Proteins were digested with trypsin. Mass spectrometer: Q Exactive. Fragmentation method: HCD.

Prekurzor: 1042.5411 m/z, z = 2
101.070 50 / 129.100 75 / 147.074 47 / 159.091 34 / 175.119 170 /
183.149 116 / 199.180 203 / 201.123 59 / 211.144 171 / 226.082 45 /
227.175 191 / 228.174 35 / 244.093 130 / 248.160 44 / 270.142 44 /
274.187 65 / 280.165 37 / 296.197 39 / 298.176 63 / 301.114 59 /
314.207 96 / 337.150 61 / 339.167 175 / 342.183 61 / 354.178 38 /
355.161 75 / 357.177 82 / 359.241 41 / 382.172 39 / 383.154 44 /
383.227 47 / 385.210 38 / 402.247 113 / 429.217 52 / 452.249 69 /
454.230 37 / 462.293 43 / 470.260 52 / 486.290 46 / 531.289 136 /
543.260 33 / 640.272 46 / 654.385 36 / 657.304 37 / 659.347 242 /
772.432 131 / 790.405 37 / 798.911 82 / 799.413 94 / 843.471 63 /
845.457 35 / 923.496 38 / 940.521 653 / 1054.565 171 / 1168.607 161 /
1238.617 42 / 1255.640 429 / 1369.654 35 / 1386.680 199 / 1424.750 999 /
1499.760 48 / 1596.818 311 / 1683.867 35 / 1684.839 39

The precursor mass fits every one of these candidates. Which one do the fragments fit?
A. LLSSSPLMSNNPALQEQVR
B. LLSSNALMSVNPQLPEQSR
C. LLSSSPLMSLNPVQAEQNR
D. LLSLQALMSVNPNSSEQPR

Answer: A
Compare the matched b and y ions: 17 for A, 4 for B, 10 for C and 4 for D.

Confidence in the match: firm
Fragment matches: [(175.12, "y1"), (274.19, "y2"), (402.25, "y3"), (531.29, "y4"), (659.35, "y5"), (772.43, "y6"), (843.47, "y7"), (940.52, "y8"), (1054.57, "y9"), (1168.61, "y10"), (1255.64, "y11"), (1386.68, "y12"), (1499.76, "y13"), (1596.82, "y14"), (798.91, "y14^2"), (227.18, "b2"), (314.21, "b3"), (923.50, "y8-NH3"), (1238.62, "y11-NH3"), (1369.65, "y12-NH3"), (790.41, "y14-NH3^2"), (296.20, "b3-H2O"), (383.23, "b4-H2O"), (470.26, "b5-H2O"), (199.18, "a2"), (183.15, "internal PL-CO"), (201.12, "internal LS"), (211.14, "internal PL"), (280.17, "internal SPL-H2O"), (298.18, "internal SPL"), (339.17, "internal EQV-H2O"), (342.18, "internal PLM"), (357.18, "internal EQV"), (385.21, "internal SSPL"), (429.22, "internal SPLM"), (543.26, "internal PLMSN"), (657.30, "internal PLMSNN"), (101.07, "imm Q"), (799.41, "y14^2 M+1")]